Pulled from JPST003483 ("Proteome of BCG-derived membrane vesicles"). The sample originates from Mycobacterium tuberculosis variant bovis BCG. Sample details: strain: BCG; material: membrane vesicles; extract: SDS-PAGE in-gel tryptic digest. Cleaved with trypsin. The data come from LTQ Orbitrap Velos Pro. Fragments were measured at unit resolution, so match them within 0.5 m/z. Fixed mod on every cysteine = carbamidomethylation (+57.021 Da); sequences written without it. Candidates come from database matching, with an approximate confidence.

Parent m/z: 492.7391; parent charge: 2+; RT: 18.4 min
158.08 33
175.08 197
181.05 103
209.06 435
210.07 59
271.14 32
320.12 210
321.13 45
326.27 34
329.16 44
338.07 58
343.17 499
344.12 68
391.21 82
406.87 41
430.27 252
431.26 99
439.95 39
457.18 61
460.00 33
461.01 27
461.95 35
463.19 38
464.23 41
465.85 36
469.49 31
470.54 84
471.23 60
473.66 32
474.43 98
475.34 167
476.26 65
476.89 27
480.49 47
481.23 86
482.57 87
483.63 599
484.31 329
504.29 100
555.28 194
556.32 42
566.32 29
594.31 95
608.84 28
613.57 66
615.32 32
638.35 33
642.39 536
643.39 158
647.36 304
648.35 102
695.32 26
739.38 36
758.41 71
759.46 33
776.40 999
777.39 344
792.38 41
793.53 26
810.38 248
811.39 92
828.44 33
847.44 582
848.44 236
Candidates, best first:
  HAEE[Methyl]ITDR (strong)
Mods: methylation on E4 | Elemental formula: C40H65N13O16 | Theoretical neutral mass: 983.4672 Da | Precursor error: -3.6 ppm | Bond coverage: 7 of 7 | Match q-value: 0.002 | Protein: Bacterioferritin BfrA (bfr, P9WPQ9) | Taxon: Mycobacterium tuberculosis
Ions assigned:
y1-NH3+ 158.08
y1+ 175.08
a2+ 181.05
b2+ 209.06
b3-H2O+ 320.12
b3+ 338.07
y3+ 391.21
b4-H2O+ 463.19
b4+ 481.23
parent-H2O++ 483.63
y4+ 504.29
a5+ 566.32
b5+ 594.31
y5+ 647.36
y5+ M+1 648.35
b6+ 695.32
y6-H2O+ 758.41
y6+ 776.40
y6+ M+1 777.39
b7-H2O+ 792.38
b7-H2O+ M+1 793.53
b7+ 810.38
b7+ M+1 811.39
y7+ 847.44
y7+ M+1 848.44